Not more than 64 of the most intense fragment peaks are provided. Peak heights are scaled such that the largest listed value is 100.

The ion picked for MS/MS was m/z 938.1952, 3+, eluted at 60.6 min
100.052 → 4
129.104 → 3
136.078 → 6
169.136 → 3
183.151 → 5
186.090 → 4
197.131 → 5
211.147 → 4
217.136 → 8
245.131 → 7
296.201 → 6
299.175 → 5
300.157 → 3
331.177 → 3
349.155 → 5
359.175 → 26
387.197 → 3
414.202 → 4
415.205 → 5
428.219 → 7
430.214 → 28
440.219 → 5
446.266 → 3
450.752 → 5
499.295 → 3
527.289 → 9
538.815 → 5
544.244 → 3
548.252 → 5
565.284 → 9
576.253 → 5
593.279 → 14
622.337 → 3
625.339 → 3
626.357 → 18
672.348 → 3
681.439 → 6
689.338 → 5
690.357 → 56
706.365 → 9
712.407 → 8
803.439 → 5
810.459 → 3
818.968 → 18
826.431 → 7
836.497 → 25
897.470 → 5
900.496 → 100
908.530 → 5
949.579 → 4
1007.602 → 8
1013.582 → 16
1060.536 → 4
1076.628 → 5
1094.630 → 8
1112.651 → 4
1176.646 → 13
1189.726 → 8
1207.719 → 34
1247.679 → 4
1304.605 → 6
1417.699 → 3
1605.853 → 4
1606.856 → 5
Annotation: 900.50 y8 | 690.36 y6 | 1207.72 b12 | 430.21 internal-PFNA | 359.18 internal-PFN | 836.50 y8-64 | 818.97 b16^2 | 626.36 y6-64 | 1013.58 y9 | 593.28 internal-PFNAY | 1176.65 y10 | 527.29 b5 | 706.37 internal-PFNAYI | 712.41 b7 | 1094.63 b11 | 217.14 internal-PF-28 | 1007.60 b10 | 245.13 internal-PF | 428.22 b4 | 296.20 internal-PVV | 136.08 imm Y | 197.13 internal-PV | 1076.63 b11-18 | 803.44 y7 | 183.15 internal-IP-28 | 538.82 b11-18^2 | 299.18 b3 | 450.75 y8^2 | 415.21 internal-IPM(ox)G | 1606.86 y14+i | 349.16 internal-NAY | 908.53 b9 | 1247.68 y11 | 1605.85 y14 | 211.15 internal-IP | 1112.65 y10-64 | 949.58 y9-64 | 186.09 internal-GQ | 414.20 internal-GQEV | 446.27 y4 | 499.30 a5 | 129.10 y1-18 | 169.14 internal-PV-28 | 672.35 y6-18 | 810.46 b16-17^2
Possible sequences:
1. IGQEVGKPVVSIPFNAYIPIPM(ox)GIEK, 99%
Mods: oxidation on M22; Intensity explained: 85%; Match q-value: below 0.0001; Measured neutral mass: 2811.564 Da; Stretches of unproven order: I1-Q3, G6-K7, P8-V9, P13-N15, P21-M22, G23-K26
Likely also present: DALSALDEYAGFYQGVR/2 at m/z 937.97, with 300.16 b3 | 622.34 y5 | 826.43 y7 | 897.47 y8 | 1060.54 y9 | 1304.61 y11 | 1417.70 y12

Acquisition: Digestion: trypsin. Data were collected with HCD fragmentation on Q Exactive HF-X.